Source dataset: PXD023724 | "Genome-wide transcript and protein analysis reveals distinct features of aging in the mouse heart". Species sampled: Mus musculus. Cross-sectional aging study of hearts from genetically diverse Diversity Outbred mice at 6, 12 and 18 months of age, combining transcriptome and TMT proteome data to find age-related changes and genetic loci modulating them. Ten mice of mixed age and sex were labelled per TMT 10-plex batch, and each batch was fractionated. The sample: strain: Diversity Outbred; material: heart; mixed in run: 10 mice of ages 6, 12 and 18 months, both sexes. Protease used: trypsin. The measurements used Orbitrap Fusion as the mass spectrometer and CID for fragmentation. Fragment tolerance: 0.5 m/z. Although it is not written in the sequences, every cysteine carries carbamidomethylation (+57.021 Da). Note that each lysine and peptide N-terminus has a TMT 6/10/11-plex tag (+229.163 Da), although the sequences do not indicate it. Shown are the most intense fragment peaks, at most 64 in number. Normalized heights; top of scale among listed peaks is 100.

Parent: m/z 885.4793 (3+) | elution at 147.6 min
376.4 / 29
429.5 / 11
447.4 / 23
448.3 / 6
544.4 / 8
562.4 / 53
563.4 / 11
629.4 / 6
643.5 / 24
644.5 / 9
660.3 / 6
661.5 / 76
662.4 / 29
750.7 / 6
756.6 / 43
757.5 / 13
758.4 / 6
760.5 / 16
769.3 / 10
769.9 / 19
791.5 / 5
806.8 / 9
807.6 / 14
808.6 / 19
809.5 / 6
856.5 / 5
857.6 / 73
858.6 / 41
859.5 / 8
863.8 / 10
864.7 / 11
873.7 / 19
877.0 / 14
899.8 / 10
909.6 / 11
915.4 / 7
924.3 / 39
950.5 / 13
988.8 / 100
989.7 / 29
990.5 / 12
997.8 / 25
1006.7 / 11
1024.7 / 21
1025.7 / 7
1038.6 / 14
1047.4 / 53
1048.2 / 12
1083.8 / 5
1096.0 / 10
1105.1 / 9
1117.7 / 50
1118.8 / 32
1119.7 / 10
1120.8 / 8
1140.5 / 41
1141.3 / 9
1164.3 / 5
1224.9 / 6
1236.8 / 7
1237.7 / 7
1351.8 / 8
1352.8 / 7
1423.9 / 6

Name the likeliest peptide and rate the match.
1) VSQVLTPYPSESLDTFVDAK | 99%

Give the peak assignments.
376.4 = y1, 429.5 = b6^2 or y2-18, 447.4 = y2, 448.3 = y2+i, 562.4 = y3, 563.4 = y3+i, 643.5 = b4, 661.5 = y4, 662.4 = y4+i, 750.7 = b12-18^2, 756.6 = b5, 757.5 = b5+i, 760.5 = y12-18^2, 769.3 = y12^2, 791.5 = y5-17, 808.6 = y5, 809.5 = y5+i, 857.6 = b6, 858.6 = b6+i, 864.7 = b14-18^2, 873.7 = b14^2, 899.8 = y14^2, 909.6 = y6, 924.3 = b15^2, 988.8 = b16-18^2, 997.8 = b16^2 or y16-18^2, 1006.7 = y16^2 or y7-18, 1024.7 = y7, 1025.7 = y7+i, 1047.4 = b17^2, 1117.7 = b8, 1118.8 = b8+i, 1140.5 = b19^2, 1224.9 = y9, 1423.9 = y11-17

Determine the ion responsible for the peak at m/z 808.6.
m/z 808.6 is y5: the last 5 residues (FVDAK), charge 1+.

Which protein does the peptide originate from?
Isoform 3 of Titin (Ttn, A2ASS6-3), residues 3831 to 3850.

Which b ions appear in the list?
b4, b5, b6, b8, b14, b15, b17 and b19.